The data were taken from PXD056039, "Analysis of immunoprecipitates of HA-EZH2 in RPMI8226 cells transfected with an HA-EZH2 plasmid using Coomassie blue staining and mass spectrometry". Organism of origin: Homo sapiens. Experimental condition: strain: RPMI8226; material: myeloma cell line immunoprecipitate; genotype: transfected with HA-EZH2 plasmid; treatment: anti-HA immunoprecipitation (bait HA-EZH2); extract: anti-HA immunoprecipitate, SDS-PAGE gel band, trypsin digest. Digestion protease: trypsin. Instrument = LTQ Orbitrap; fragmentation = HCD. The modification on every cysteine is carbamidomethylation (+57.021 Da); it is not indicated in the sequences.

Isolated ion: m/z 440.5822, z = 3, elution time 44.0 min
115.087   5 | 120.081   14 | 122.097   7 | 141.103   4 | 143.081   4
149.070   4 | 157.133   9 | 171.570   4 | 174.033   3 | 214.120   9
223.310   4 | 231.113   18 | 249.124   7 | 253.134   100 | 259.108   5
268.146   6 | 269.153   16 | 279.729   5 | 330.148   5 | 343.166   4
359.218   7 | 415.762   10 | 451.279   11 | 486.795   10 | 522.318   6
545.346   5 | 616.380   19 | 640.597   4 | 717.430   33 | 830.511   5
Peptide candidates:
  EFAAALTAERIK (confidence 0.99)
Formula: C59H98N16O18
Monoisotopic mass: 1318.7245 Da
Error: +0.2 ppm
Cleavages seen: 7 of 11
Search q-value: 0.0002
Species: Homo sapiens
Observed mass: 1318.725 Da
Ion assignments: 120.081 imm F, 214.120 int AAA, 249.124 a2, 259.108 b2-H2O, 330.148 b3-H2O, 359.218 y6++, 415.762 y7++, 451.279 y8++, 486.795 y9++, 522.318 y10++, 545.346 y4, 616.380 y5, 717.430 y6, 830.511 y7